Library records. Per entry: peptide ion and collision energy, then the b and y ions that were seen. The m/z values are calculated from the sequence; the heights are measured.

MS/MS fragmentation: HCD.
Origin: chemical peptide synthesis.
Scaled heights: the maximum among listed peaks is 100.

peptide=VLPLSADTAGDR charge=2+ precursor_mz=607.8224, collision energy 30
175.1190 [8] y1+
213.1598 [12] b2+
310.2125 [4] b3+
347.1674 [1] y3+
418.2045 [4] y4+
453.2198 [1] y9++
501.7462 [100] y10++
519.2521 [10] y5+
558.2882 [4] y11++
634.2791 [9] y6+
705.3162 [12] y7+
792.3483 [62] y8+
905.4323 [16] y9+
1002.4850 [31] y10+

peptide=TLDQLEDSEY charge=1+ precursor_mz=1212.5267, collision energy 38
182.0812 [4] y1+
215.1390 [100] b2+
311.1237 [1] y2+
330.1660 [52] b3+
458.2245 [21] b4+
571.3086 [6] b5+

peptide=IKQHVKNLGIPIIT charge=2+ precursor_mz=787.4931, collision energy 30
120.0655 [2] y1+
233.1496 [29] y2+
242.1863 [7] b2+
346.2336 [1] y3+
370.2449 [8] b3+
443.2864 [73] y4+
481.3007 [2] b8++
507.3038 [10] b4+
509.8115 [7] b9++
556.3705 [1] y5+
566.3535 [39] b10++
606.3722 [27] b5+
614.8799 [74] b11++
671.4219 [80] b12++
727.9639 [33] b13++
734.4672 [5] b6+
848.5101 [3] b7+
961.5942 [8] b8+
968.6139 [4] y9+
1018.6156 [12] b9+
1067.6823 [2] y10+
1131.6997 [100] b10+
1204.7412 [4] y11+
1228.7524 [2] b11+
1341.8365 [8] b12+

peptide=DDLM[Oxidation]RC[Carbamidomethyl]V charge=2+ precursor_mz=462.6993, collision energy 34
118.0863 [11] y1+
231.0612 [56] b2+
278.1169 [12] y2+
291.1303 [2] y4++
324.1445 [2] b5++
344.1452 [16] b3+
347.6724 [29] y5++
404.1598 [2] b6++
405.1859 [1] y6++
434.2180 [70] y3+
491.1806 [1] b4+
581.2534 [100] y4+
647.2817 [8] b5+
694.3375 [40] y5+
807.3124 [3] b6+
809.3644 [3] y6+

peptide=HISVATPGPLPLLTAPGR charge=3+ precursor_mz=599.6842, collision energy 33
165.1002 [1] y3++
175.1190 [4] y1+
251.1503 [17] b2+
305.1714 [2] b6++
307.6847 [1] y6++
329.1932 [12] y3+
338.1823 [3] b3+
353.6978 [2] b7++
382.2085 [7] b8++
400.2303 [14] y4+
412.7531 [18] y8++
430.7349 [9] b9++
437.2507 [4] b4+
469.2951 [1] y9++
487.2769 [4] b10++
501.2780 [39] y5+
508.2878 [11] b5+
517.8215 [1] y10++
535.8033 [8] b11++
594.8586 [4] y12++
609.3355 [26] b6+
614.3621 [40] y6+
645.3824 [1] y13++
706.3882 [1] b7+
727.4461 [15] y7+
763.4097 [42] b8+
824.4988 [100] y8+
860.4625 [1] b9+
937.5829 [4] y9+
973.5466 [16] b10+
1034.6357 [4] y10+
1091.6571 [3] y11+
1183.6833 [1] b12+
1188.7100 [1] y12+